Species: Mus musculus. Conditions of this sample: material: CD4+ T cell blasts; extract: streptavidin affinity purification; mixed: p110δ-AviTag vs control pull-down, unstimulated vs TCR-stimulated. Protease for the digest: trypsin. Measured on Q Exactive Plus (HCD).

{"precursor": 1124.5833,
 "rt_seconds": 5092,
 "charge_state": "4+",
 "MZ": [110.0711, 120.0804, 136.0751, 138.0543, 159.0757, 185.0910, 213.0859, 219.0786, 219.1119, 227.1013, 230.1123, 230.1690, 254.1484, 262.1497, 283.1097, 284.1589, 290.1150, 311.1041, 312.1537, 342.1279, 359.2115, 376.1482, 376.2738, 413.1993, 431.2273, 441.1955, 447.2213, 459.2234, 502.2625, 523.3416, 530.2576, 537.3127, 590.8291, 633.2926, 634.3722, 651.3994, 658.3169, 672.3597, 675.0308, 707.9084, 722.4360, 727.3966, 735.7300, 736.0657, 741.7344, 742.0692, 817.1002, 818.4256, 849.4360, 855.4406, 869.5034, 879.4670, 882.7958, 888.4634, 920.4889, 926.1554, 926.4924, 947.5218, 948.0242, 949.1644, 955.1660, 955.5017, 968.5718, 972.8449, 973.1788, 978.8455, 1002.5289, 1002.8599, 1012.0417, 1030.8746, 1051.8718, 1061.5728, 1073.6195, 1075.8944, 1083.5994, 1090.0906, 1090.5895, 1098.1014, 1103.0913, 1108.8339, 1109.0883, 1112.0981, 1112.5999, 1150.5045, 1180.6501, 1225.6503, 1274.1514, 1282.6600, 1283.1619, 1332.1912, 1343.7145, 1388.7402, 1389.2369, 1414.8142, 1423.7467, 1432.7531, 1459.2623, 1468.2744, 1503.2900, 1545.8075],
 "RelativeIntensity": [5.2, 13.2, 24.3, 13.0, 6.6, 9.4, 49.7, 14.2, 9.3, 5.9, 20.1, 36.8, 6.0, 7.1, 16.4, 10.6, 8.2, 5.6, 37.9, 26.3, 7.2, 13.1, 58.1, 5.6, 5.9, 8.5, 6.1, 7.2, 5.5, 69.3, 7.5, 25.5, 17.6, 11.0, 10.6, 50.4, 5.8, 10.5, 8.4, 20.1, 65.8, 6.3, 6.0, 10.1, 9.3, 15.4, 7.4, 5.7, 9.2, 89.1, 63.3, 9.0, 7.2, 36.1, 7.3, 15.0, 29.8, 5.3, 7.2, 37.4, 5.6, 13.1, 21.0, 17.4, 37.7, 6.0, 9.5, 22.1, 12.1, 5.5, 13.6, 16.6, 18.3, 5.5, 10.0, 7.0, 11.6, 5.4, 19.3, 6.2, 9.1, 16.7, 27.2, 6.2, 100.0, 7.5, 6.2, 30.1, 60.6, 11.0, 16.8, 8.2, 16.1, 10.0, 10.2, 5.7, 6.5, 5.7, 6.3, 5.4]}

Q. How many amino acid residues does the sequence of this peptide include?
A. It contains 33 residues.

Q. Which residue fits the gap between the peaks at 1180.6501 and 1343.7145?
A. The distance between the peaks is 163.0644, which fits the residue mass of tyrosine (Y), 163.0633.

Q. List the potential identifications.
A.
* (tmt)-ELEK(tmt)DLIDRHGEEVTPEDVLSAAM(ox)YPDVFAQFK(tmt), probability 0.99

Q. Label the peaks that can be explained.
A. 110.0711 imm(H); 120.0804 imm(F); 136.0751 imm(Y); 159.0757 int(SA); 185.0910 int(PD-CO); 213.0859 int(PD); 219.0786 int(AM(ox)); 219.1119 int(FA); 227.1013 int(PE); 230.1123 int(SAA); 230.1690 whole tag; 283.1097 int(M(ox)Y-CO); 290.1150 int(AAM(ox)); 311.1041 int(M(ox)Y); 312.1537 int(PDV); 342.1279 int(PED); 359.2115 b1; 376.1482 int(YPD); 376.2738 y1; 441.1955 int(PEDV); 459.2234 int(PDVF); 523.3416 y2; 530.2576 int(PDVFA); 537.3127 b5²⁺; 590.8291 y8²⁺; 634.3722 y3-NH3; 651.3994 y3; 658.3169 int(PDVFAQ); 672.3597 y9²⁺; 675.0308 b13³⁺; 707.9084 b8²⁺; 722.4360 y4; 741.7344 b15³⁺; 742.0692 b15³⁺+i; 817.1002 b17³⁺; 855.4406 b18³⁺; 869.5034 y5; 888.4634 b19³⁺; 926.1554 b20³⁺; 926.4924 b20³⁺+i; 947.5218 b12²⁺; 948.0242 b12²⁺+i; 955.1660 b21³⁺; 955.5017 b21³⁺+i; 968.5718 y6; 978.8455 b22³⁺; 1002.5289 b23³⁺; 1002.8599 b23³⁺+i; 1012.0417 b13²⁺; 1061.5728 b14²⁺; 1073.6195 b5; 1083.5994 y7; 1103.0913 b15-H2O²⁺; 1112.0981 b15²⁺; 1112.5999 b15²⁺+i; 1180.6501 y8; 1274.1514 b18-NH3²⁺; 1282.6600 b18²⁺; 1283.1619 b18²⁺+i; 1332.1912 b19²⁺; 1343.7145 y9; 1388.7402 b20²⁺; 1389.2369 b20²⁺+i; 1414.8142 b8; 1423.7467 b21-NH3²⁺; 1459.2623 b22-NH3²⁺; 1503.2900 b23²⁺

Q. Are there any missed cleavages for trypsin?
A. 2 found, after K4 and R9.

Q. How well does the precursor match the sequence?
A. The calculated m/z is 1124.5882, so the error is -4.4 ppm.

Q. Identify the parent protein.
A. Pyruvate carboxylase, mitochondrial (Pc, Q05920), residues 989 to 1021 (not unique: other genes encoding it, 1).

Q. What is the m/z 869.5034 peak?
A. What appears at m/z 869.5034 is y5, namely the last 5 residues (FAQFK), charge 1+.